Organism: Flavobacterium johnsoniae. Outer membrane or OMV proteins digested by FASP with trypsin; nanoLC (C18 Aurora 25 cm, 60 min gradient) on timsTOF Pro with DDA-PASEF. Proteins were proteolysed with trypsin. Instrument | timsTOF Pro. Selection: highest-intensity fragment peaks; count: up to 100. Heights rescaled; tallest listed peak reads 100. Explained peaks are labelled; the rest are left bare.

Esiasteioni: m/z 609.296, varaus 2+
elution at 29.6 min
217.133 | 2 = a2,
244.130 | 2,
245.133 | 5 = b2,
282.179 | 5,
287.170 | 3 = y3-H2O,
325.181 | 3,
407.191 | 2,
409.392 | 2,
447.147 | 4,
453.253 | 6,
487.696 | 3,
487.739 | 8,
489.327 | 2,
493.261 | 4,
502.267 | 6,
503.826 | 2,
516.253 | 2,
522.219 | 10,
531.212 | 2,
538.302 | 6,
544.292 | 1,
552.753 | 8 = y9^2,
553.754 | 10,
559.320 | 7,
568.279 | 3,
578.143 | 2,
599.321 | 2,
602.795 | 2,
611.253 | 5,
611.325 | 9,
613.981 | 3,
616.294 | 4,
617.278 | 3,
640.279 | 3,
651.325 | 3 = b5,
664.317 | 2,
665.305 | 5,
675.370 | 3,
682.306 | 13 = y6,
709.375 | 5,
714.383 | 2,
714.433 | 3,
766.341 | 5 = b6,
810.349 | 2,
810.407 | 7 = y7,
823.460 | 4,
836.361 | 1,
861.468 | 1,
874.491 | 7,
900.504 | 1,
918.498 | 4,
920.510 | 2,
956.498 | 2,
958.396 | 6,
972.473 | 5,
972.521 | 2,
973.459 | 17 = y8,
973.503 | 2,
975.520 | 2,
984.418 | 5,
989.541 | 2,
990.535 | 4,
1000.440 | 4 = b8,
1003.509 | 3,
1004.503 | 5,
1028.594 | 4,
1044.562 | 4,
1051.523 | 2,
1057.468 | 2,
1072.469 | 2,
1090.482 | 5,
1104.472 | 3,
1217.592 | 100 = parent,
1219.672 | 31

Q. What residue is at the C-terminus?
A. K = lysine.

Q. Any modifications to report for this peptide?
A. No, none.

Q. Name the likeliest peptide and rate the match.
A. LMYKDDFSAK (0.99)

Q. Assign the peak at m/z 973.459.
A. The m/z 973.459 peak is y8, meaning the last 8 residues (YKDDFSAK), charge 1+.